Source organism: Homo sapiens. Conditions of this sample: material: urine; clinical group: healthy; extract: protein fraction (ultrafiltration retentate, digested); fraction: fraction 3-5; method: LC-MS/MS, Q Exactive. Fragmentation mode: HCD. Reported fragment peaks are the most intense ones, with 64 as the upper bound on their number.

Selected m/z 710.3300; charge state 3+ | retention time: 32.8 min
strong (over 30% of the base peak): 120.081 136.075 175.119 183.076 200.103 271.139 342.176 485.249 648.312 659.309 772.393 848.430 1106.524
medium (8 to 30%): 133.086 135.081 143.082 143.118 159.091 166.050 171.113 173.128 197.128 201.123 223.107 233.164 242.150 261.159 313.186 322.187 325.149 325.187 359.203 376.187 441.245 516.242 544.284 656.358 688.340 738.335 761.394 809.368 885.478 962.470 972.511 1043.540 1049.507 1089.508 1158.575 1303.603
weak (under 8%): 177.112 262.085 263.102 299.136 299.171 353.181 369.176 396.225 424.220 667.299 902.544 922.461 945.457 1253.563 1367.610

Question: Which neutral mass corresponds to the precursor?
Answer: The expression (m/z − 1.00728) × 3 evaluates to 2127.968 Da.

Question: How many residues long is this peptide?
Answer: The peptide has 19 residues.

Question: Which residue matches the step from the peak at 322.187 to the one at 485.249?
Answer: Subtraction gives 163.062, which matches the residue mass of tyrosine (Y) (163.063).

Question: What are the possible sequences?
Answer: AQAAVASYNM[Oxidation]GSNSIYYFR - 99%

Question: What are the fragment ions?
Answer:
mz,ion
200.103,b2
648.312,y4
271.139,b3
1106.524,y9
136.075,Imm-Y
183.076,b2-17
175.119,y1
485.249,y3
120.081,Imm-F
848.430,y6
342.176,b4
322.187,y2
242.150,AAV internal
962.470,y7
761.394,y5
201.123,SI internal
173.128,SI-28 internal
1049.507,y8
171.113,AV internal
313.186,AAVA internal
441.245,b5
143.118,AV-28 internal
325.149,b4-17
143.082,AA internal
1089.508,y9-17
1303.603,y11-64
262.085,NM[Oxidation] internal
1367.610,y11
424.220,b5-17
1253.563,y10